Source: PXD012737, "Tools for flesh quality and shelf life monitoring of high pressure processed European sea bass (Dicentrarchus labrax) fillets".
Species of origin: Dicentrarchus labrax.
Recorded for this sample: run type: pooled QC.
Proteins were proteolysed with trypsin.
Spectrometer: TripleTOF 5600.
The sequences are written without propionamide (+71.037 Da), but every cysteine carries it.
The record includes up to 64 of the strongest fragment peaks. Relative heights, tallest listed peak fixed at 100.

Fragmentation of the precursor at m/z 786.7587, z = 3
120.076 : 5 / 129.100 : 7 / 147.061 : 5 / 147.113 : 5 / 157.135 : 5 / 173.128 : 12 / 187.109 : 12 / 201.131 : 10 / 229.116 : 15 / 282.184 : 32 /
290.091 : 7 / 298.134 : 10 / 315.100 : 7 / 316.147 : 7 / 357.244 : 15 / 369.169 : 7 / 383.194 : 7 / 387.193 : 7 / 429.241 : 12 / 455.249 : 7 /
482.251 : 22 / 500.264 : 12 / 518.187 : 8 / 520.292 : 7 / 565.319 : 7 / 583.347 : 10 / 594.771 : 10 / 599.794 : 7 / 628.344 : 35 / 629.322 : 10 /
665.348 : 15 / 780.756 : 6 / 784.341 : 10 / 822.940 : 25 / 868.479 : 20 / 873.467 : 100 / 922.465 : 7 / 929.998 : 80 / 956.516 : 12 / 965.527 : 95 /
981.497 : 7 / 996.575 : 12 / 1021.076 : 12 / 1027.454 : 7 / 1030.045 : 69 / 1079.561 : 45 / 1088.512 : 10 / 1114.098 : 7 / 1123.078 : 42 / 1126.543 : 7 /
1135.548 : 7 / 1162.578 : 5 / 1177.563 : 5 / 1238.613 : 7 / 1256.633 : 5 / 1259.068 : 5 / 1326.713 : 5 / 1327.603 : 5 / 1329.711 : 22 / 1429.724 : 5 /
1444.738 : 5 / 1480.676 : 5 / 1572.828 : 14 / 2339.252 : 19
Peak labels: 129.10 [y1-H2O]; 147.11 [y1]; 173.13 [a2]; 229.12 [VE internal]; 282.18 [b3-H2O]; 316.15 [SVE internal]; 357.24 [y3]; 429.24 [b4]; 482.25 [b5-H2O]; 500.26 [b5]; 628.34 [y10-NH3^2+]; 665.35 [y11^2+]; 780.76 [precursor-H2O^3+]; 822.94 [y14^2+]; 868.48 [y7]; 873.47 [y15^2+]; 930.00 [y16^2+]; 956.52 [y17-H2O^2+]; 965.53 [y17^2+]; 996.58 [y8]; 1030.05 [y18^2+]; 1079.56 [y19^2+]; 1114.10 [y20-H2O^2+]; 1123.08 [y20^2+]; 1329.71 [y11]; 1444.74 [y12]
Rank 1: LSVEALTSLDGEFKGKYYPLK - 0.99
Modifications: none | Calculated monoisotopic mass: 2357.2519 Da | Intensity explained: 71% | Backbone bonds with an ion: 13 of 20 | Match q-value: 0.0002 | Source protein: creatine kinase (ckma, A0A8C4GJ74) | Residues: 157-177 | Taxon: Dicentrarchus labrax | Precursor neutral mass: 2357.254 Da | Order taken from the database: S8-L9, G11-F13, G15-Y18, P19-L20